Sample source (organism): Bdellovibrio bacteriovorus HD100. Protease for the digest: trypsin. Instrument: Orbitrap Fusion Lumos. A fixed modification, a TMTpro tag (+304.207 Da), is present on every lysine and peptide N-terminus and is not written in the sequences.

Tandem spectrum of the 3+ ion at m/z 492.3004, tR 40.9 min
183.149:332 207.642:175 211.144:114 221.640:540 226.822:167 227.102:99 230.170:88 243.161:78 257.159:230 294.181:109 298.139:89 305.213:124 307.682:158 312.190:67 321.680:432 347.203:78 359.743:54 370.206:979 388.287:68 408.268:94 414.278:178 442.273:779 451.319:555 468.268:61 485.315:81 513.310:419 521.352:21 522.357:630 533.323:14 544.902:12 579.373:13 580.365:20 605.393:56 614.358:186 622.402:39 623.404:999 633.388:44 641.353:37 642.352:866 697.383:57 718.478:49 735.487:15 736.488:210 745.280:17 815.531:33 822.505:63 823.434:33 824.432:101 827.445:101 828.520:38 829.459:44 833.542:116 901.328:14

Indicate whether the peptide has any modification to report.
No reportable modification.

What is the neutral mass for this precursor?
Subtract 1.00728 from the m/z and multiply the result by 3: 1473.879 Da.

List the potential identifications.
- HAEPLTAK (0.99)

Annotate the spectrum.
y3 = 623.404, b4^2+ = 370.206, b3 = 642.352, b1 = 442.273, y2 = 522.357, y1 = 451.319, b1^2+ = 221.640, b3^2+ = 321.680, b2 = 513.310, int(PL-CO) = 183.149, b2^2+ = 257.159, y4 = 736.488, a3 = 614.358, a1 = 414.278, intact tag = 305.213, y5 = 833.542, int(PL) = 211.144, int(PLT-H2O) = 294.181, int(EP) = 227.102, y5-H2O^2+ = 408.268, int(AEP) = 298.139, a2 = 485.315, int(PLT) = 312.190, b6-H2O^2+ = 468.268, y3-H2O = 605.393, y4-H2O^2+ = 359.743, y4-H2O = 718.478, y5-H2O = 815.531